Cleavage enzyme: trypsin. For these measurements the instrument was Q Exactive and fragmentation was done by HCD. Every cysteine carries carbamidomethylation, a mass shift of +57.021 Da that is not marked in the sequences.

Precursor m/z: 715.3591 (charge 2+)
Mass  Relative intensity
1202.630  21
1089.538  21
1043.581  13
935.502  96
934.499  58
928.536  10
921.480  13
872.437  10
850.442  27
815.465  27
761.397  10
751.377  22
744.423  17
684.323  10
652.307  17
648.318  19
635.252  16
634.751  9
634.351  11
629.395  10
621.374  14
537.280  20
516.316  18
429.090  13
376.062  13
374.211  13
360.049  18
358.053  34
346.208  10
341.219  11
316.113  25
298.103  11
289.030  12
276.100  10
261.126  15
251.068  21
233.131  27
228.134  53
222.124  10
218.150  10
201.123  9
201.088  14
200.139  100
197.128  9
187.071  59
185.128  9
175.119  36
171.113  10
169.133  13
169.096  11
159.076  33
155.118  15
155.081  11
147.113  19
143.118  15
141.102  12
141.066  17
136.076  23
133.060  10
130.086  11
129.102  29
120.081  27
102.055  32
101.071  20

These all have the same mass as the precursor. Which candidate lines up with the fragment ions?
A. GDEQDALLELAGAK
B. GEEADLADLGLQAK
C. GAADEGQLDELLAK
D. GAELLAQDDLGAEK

Choose B, GEEADLADLGLQAK. Matched b and y ions stand at 3 for A, 11 for B, 2 for C and 1 for D.

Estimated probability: 0.99
Ions assigned:
imm(Q) 101.071
imm(E) 102.055
y1-H2O 129.102
y1-NH3 130.086
y1 147.113
a2 159.076
b2 187.071
y2-H2O 200.139
y2-NH3 201.123
y2 218.150
b3-H2O 298.103
b3 316.113
y3 346.208
y5 516.316
y6 629.395
y7 744.423
y8 815.465
y9 928.536
y10 1043.581